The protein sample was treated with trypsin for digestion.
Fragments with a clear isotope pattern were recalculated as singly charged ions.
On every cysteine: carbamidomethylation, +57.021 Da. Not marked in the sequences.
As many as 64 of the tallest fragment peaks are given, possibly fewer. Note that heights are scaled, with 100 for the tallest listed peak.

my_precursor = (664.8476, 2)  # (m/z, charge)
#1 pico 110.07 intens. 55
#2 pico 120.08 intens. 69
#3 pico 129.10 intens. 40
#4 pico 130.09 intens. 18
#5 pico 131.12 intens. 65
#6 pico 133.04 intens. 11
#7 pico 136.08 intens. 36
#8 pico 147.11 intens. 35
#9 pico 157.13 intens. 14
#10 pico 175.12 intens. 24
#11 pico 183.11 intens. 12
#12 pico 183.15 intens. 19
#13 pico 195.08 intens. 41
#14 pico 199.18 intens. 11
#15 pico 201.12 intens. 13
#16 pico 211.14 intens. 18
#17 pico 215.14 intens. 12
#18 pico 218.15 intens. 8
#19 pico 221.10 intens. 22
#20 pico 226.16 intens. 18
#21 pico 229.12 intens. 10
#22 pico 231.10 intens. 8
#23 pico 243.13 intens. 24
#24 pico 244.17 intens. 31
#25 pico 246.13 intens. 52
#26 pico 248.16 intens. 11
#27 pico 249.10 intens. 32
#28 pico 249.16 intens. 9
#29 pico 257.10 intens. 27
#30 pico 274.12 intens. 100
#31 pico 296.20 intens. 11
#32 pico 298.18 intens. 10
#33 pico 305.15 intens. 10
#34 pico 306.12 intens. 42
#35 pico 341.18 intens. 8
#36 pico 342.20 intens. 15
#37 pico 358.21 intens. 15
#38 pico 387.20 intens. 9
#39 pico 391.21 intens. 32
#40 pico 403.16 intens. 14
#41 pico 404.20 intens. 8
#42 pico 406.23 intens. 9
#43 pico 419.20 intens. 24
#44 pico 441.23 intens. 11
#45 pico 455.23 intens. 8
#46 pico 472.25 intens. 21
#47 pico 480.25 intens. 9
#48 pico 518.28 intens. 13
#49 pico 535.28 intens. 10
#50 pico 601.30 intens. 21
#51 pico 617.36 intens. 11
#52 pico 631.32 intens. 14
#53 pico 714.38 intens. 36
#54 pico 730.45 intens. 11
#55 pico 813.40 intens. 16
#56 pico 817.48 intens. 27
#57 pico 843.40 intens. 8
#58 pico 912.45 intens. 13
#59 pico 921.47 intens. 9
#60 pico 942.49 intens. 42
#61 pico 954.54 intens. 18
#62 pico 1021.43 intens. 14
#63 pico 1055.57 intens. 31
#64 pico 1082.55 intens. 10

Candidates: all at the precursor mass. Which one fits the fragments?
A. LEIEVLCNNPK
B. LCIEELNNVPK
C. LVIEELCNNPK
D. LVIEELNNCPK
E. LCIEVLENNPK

Result: E, LCIEVLENNPK. Matched b and y ions stand at 5 for A, 6 for B, 4 for C, 3 for D and 10 for E.

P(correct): 0.99
Ions assigned: [(129.10, "y1-H2O"), (130.09, "y1-NH3"), (133.04, "imm. C(cam)"), (147.11, "y1"), (226.16, "y2-H2O"), (244.17, "y2"), (246.13, "a2"), (274.12, "b2"), (341.18, "y3-NH3"), (342.20, "int. IEV"), (358.21, "y3"), (387.20, "b3"), (403.16, "int. CIE"), (455.23, "y4-NH3"), (472.25, "y4"), (601.30, "y5"), (714.38, "y6"), (942.49, "y8"), (1055.57, "y9")]